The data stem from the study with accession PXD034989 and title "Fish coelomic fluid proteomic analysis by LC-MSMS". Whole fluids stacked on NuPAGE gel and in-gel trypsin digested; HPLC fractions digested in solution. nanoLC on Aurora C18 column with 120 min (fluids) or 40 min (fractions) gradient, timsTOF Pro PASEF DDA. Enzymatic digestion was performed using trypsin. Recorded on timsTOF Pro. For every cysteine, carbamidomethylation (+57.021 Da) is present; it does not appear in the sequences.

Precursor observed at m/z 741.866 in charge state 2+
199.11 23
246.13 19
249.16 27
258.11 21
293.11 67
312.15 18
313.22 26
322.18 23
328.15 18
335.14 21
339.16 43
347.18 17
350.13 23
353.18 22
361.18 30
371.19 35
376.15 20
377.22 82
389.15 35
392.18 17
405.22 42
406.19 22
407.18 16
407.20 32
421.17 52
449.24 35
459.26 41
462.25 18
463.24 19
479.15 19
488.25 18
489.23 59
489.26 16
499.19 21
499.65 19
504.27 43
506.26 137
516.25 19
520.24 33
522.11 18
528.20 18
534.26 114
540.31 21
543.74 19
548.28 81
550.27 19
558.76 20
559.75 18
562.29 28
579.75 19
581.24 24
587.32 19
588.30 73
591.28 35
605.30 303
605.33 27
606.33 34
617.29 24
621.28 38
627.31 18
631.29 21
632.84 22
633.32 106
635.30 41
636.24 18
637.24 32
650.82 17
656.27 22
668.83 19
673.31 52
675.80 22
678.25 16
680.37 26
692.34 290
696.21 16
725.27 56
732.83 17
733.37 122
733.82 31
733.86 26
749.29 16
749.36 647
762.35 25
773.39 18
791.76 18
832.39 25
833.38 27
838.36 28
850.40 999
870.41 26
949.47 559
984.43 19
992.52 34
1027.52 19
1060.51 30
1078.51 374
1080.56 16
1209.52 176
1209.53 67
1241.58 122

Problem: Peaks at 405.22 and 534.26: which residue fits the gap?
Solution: That is a gap of 129.04, so it matches glutamate (E) (residue mass 129.04).

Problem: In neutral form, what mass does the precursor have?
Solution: Taking the proton mass 1.00728 off the m/z and then multiplying by 2 gives 1481.717 Da.

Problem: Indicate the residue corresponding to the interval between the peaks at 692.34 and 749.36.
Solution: The residue mass of glycine (G) is 57.02, which matches the gap of 57.02.

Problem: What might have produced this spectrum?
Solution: GALYEVTGSGPEFR
ID confidence: almost certain, 99%

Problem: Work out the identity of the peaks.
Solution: y(8) at 850.40, y(7) at 749.36, y(9) at 949.47, y(10) at 1078.51, y(5) at 605.30, y(6) at 692.34, a(5) at 506.26, y(11) at 1241.58, b(5) at 534.26, b(6) at 633.32, a(4) at 377.22, y(4) at 548.28, internal YE at 293.11, b(4) at 405.22, y(11)^2 at 621.28, y(10)-H2O at 1060.51, a(6) at 605.33, y(8)-NH3 at 833.38, y(8)-H2O at 832.39, y(2) at 322.18, internal LYE at 406.19, b(5)-H2O at 516.25, y(12)-H2O^2 at 668.83, b(8)-H2O at 773.39